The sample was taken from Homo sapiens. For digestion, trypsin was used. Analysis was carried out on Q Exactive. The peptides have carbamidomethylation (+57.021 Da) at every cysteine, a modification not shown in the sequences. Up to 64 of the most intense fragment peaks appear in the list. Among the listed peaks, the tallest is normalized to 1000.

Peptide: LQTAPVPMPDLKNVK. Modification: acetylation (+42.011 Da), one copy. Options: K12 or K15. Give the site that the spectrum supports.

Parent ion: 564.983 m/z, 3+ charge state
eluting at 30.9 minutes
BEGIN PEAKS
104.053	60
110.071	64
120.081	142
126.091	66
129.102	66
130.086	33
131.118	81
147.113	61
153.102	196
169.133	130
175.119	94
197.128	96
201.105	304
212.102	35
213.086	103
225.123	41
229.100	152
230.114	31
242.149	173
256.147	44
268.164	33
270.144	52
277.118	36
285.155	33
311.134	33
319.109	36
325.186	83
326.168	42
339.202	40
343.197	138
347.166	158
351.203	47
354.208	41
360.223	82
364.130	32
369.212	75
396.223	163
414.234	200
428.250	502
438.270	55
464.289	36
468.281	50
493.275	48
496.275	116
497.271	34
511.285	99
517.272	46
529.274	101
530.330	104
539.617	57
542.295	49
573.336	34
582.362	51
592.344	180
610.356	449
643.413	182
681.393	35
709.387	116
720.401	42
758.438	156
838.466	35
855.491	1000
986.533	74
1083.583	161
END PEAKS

The modification sits at K12, so the peptide is LQTAPVPMPDLK[Acetyl]NVK. The observation of y1 at 147.113 and y3 at 360.223 is consistent with K12 and inconsistent with K15.

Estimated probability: 90%
Annotated peaks: 855.491 y7, 428.250 y7++, 610.356 b6, 201.105 internal-PM-CO, 414.234 b4, 643.413 y5, 592.344 b6-H2O, 242.149 b2, 396.223 b4-H2O, 1083.583 y9, 758.438 y6, 229.100 internal-PM, 343.197 b3, 169.133 internal-PV-CO, 496.275 internal-PDLK[Acetyl], 709.387 internal-PDLK[Acetyl]NV, 530.330 y4, 213.086 internal-PD, 511.285 b5, 197.128 internal-PV, 325.186 b3-H2O, 360.223 y3, 369.212 internal-TAPV, 986.533 y8, 126.091 imm. K(ac)-NH3, 129.102 y1-H2O, 147.113 y1, 104.053 imm. M, 270.144 internal-TAP, 582.362 a6, 542.295 y9++, 493.275 b5-H2O, 326.168 b3-NH3, 225.123 b2-NH3, 212.102 internal-QT-H2O, 838.466 y7-NH3, 285.155 internal-K[Acetyl]N, 130.086 y1-NH3, 268.164 internal-APV, 230.114 internal-QT